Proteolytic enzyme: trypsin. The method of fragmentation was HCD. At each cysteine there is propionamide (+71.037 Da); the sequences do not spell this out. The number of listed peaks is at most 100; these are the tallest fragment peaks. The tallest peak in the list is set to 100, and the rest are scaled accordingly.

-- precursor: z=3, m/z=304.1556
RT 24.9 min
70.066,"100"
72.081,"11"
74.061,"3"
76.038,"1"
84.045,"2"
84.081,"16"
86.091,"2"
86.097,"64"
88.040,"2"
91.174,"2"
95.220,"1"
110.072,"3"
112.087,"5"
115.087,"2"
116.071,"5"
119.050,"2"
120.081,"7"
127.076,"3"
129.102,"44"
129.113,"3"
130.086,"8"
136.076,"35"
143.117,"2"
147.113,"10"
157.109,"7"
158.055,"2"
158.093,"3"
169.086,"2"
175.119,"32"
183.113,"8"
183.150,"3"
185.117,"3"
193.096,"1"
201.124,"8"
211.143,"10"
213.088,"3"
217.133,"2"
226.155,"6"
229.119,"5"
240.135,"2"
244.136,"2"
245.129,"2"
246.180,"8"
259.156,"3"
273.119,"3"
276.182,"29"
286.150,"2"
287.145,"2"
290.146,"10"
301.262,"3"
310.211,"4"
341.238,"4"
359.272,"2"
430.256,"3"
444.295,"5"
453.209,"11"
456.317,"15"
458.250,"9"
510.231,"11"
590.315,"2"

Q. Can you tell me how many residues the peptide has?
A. Length: 7 residues.

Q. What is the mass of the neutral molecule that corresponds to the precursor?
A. The m/z less the proton mass (1.00728), all multiplied by 3, is 909.445 Da.

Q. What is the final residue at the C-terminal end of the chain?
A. Arginine (R)

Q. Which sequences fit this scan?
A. RFPGYDR (highly likely, 95%)

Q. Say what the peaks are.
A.
70.07  immonium P
136.08  immonium Y
175.12  y1
276.18  a2
510.23  y4
453.21  y3
290.15  y2
458.25  b4
157.11  y1-H2O
120.08  immonium F
112.09  immonium R-NH3
129.11  a1
158.09  y1-NH3
430.26  a4
273.12  y2-NH3
245.13  int(FP)
217.13  int(FP-CO)
88.04  immonium D

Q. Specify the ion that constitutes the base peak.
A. The ion immonium P accounts for m/z 70.066: the immonium ion of proline.

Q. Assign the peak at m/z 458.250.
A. m/z 458.250 is labelled b4, which refers to the first 4 residues (RFPG), charge 1+.

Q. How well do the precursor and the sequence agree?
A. We calculate m/z 304.1558, so the error is -0.8 ppm.

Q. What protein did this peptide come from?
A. Large ribosomal subunit protein uL18 C-terminal eukaryotes domain-containing protein (PANT1444_LOCUS8845, A0A7S0EHJ8, Phaeocystis antarctica), residues 178 to 184.